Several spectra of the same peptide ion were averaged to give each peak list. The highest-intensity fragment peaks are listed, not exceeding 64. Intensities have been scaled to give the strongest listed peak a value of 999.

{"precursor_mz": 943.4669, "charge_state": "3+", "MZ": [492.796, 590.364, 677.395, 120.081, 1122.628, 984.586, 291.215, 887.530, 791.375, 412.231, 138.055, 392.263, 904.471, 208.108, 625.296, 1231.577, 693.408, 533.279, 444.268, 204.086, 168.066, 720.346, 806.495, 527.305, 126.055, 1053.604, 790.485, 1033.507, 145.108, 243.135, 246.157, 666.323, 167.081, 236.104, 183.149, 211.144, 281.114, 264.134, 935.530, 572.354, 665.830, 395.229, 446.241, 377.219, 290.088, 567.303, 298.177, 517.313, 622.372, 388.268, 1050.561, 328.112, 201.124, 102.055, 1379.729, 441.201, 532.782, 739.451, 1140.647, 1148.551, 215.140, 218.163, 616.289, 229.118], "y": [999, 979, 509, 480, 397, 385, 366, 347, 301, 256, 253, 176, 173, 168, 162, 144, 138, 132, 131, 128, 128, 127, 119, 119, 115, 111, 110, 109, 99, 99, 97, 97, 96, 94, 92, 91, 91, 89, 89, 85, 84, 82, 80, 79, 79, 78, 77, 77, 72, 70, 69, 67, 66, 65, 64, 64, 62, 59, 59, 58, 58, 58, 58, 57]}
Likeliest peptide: [+144.1021]-TPS[+79.9663]PLALEDTVELSS[+79.9663]PPLSPTTK[+144.1021] (prob. 0.85) or [+144.1021]-TPS[+79.9663]PLALEDTVELS[+79.9663]SPPLSPTTK[+144.1021] (prob. 0.05) or [+144.1021]-TPS[+79.9663]PLALEDT[+79.9663]VELSSPPLSPTTK[+144.1021] (prob. 0.05)
Same sequence; the site is what is uncertain.
Elemental formula: C113[13C]6H200N26[15N]2O46P2; Calculated monoisotopic mass: 2827.3789 Da; Explained intensity: 68%; Backbone bonds with an ion: 12 of 22; Source protein: Lymphocyte-specific protein 1 (Lsp1, P19973); Taxon: Mus musculus; Residues the ladder does not order: P2-L5, D9-S15, P20-T21
Annotated peaks, assuming the first:
- y8++, 492.796
- y4, 590.364
- y5, 677.395
- y8, 984.586
- y1, 291.215
- y7, 887.530
- b6, 791.375
- b3-H3PO4, 412.231
- y2, 392.263
- b7, 904.471
- b10-H2O, 1231.577
- b6-H3PO4, 693.408
- y7++, 444.268
- b5, 720.346
- b7-H3PO4, 806.495
- y9-H3PO4++, 527.305
- y9-H3PO4, 1053.604
- y6, 790.485
- b8, 1033.507
- whole tag, 145.108
- internal LE, 243.135
- b1, 246.157
- internal PL-CO, 183.149
- internal PL, 211.144
- b8-H3PO4, 935.530
- y4-H2O, 572.354
- internal PPLS, 395.229
- internal PLS, 298.177
- b5-H3PO4, 622.372
- b9-H3PO4, 1050.561
- internal TV, 201.124
- immonium E, 102.055
- b12-H3PO4, 1379.729
- y10-H3PO4, 1140.647
- internal LE-CO, 215.140
- a1, 218.163
- internal VE, 229.118

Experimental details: The sample was prepared from Mus musculus. Tandem mass spectra were obtained by HCD.